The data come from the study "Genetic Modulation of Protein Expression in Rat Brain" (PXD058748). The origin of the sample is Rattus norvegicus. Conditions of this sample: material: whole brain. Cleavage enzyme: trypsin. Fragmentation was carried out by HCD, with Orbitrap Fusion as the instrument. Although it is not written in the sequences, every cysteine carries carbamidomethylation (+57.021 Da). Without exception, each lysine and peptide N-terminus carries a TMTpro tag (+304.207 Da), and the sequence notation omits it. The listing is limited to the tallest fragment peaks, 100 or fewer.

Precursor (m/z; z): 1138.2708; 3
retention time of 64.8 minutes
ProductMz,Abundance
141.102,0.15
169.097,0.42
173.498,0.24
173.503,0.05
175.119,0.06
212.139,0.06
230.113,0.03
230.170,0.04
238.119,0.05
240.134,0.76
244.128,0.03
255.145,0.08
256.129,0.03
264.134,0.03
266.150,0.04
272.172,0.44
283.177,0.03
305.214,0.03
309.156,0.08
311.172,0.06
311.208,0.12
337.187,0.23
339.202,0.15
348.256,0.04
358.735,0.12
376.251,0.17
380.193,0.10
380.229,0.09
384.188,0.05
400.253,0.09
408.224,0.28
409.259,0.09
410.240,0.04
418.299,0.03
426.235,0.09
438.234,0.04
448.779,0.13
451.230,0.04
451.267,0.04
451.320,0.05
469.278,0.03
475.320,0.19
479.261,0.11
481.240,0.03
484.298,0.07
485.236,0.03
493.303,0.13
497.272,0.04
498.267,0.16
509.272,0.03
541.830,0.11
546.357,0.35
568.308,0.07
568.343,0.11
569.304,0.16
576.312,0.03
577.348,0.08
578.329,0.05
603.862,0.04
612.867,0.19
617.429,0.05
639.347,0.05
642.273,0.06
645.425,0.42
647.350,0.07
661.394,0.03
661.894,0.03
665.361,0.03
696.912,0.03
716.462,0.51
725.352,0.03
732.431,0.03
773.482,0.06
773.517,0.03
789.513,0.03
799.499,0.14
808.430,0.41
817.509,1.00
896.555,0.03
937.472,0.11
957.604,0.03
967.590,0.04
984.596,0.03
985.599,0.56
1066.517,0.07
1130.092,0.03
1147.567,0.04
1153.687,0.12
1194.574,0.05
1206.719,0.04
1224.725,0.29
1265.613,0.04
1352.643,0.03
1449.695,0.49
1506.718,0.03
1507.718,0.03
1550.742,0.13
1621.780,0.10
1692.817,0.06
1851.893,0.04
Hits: {"AVAVATPAPAAPAAVSAAATPSAQEEPAAAPEPR": "very high"}
Elemental formula: C143[13C]7H243N39[15N]2O49
Error: -1.6 ppm
Share of listed intensity explained: 75%
Bond coverage: 23 of 33
Source protein: Serine and arginine repetitive matrix 1 (Srrm1, F7FND9)
Interpreted peaks: 141.102 (PA-CO internal) | 169.097 (PA internal) | 175.119 (y1) | 230.113 (SAA internal) | 238.119 (PSA-H2O internal) | 240.134 (APA internal) | 244.128 (AAT internal) | 255.145 (y2-NH3) | 256.129 (PSA internal) | 266.150 (PAP internal) | 272.172 (y2) | 305.214 (tag ion) | 311.172 (APAA internal) | 337.187 (PAPA internal) | 339.202 (PAAV internal) | 348.256 (a1) | 376.251 (b1) | 384.188 (y3-NH3) | 408.224 (PAPAA internal) | 426.235 (PAAVS internal) | 475.320 (b2) | 479.261 (PAAPAA internal) | 481.240 (y4-NH3) | 497.272 (PAAVSA internal) | 498.267 (y4) | 546.357 (b3) | 569.304 (y5) | 617.429 (a4) | 642.273 (PSAQEE internal) | 645.425 (b4) | 716.462 (b5) | 725.352 (y14++) | 789.513 (a6) | 799.499 (b6-H2O) | 808.430 (y8) | 817.509 (b6) | 896.555 (b7-H2O) | 937.472 (y9) | 957.604 (a8) | 967.590 (b8-H2O) | 985.599 (b8) | 1066.517 (y10) | 1153.687 (b10) | 1194.574 (y11) | 1206.719 (b11-H2O) | 1224.725 (b11) | 1265.613 (y12) | 1352.643 (y13) | 1449.695 (y14) | 1550.742 (y15) | 1621.780 (y16) | 1692.817 (y17)